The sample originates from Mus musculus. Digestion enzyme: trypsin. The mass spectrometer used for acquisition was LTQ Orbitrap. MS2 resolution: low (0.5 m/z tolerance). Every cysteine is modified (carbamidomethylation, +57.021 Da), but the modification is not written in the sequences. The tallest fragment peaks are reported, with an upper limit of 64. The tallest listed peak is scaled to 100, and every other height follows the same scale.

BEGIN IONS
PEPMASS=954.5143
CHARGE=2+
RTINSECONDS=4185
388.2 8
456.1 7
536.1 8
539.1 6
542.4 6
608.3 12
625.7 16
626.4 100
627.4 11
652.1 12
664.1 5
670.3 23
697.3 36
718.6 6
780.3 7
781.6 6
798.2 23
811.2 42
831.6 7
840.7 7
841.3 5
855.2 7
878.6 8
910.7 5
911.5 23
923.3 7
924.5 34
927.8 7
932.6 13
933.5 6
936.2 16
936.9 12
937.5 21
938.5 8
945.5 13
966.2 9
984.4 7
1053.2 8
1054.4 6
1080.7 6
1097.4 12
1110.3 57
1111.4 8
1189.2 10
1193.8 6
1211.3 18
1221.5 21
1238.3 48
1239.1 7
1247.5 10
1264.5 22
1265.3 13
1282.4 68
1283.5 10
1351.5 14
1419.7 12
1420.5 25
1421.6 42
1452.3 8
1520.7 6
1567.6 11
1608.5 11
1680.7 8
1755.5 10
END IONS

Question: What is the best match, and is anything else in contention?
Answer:
- VQLDTIQGELNAPTQFK(+6.02), 0.99

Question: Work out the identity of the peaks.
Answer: y5 (626.4) | y6 (697.3) | y7 (811.2) | y8 (924.5) | y9 (1053.2) | y10 (1110.3) | y11 (1238.3) | y12 (1351.5) | y14 (1567.6) | y15 (1680.7) | y15^2 (840.7) | b4 (456.1) | b6 (670.3) | b7 (798.2) | b8 (855.2) | b9 (984.4) | b10 (1097.4) | b11 (1211.3) | b12 (1282.4) | b15 (1608.5) | b16 (1755.5) | y11-NH3 (1221.5) | b5-H2O (539.1) | b6-H2O (652.1) | b7-H2O (780.3) | b9-H2O (966.2) | b12-H2O (1264.5) | precursor-H2O^2 (945.5) | y5+i (627.4) | y10+i (1111.4) | y11+i (1239.1) | b12-H2O+i (1265.3) | b12+i (1283.5)

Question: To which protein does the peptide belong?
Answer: Nuclear pore complex protein Nup54 (Nup54, Q8BTS4), residues 415 to 431.

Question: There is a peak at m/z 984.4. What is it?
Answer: The peak at m/z 984.4 is the ion b9, which here means the first 9 residues (VQLDTIQGE), charge 1+.